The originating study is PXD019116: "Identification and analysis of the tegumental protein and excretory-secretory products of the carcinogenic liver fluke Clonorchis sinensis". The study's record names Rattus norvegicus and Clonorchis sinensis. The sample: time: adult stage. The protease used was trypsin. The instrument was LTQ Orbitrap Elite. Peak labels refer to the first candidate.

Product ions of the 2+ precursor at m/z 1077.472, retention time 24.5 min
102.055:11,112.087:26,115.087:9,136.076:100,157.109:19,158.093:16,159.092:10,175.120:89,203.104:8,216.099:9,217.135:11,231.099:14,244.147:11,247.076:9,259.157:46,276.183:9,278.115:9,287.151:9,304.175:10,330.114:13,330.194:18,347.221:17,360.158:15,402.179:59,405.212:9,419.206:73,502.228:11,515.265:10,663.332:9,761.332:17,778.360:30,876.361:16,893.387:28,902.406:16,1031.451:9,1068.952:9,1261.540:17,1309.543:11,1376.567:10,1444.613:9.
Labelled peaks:
175.120	y1+
405.212	y3+
902.406	y7+
1031.451	y8+
1261.540	y10+
1376.567	y11+
304.175	b2+
419.206	b3+
663.332	b5+
778.360	b6+
893.387	b7+
1309.543	b11+
157.109	y1-H2O+
158.093	y1-NH3+
502.228	y4-NH3+
287.151	b2-NH3+
402.179	b3-NH3+
515.265	b4-NH3+
761.332	b6-NH3+
876.361	b7-NH3+
276.183	a2+
1068.952	precursor-NH3++
203.104	internal TE-CO
216.099	internal NT
231.099	internal TE
247.076	internal MD
278.115	internal YN
360.158	internal DLM
102.055	E immonium
112.087	R-NH3 immonium
136.076	Y immonium
Candidate: RFDLMDDTEEGYYNTER
Estimated confidence: 99%
Mods: none
Measured neutral mass: 2152.929 Da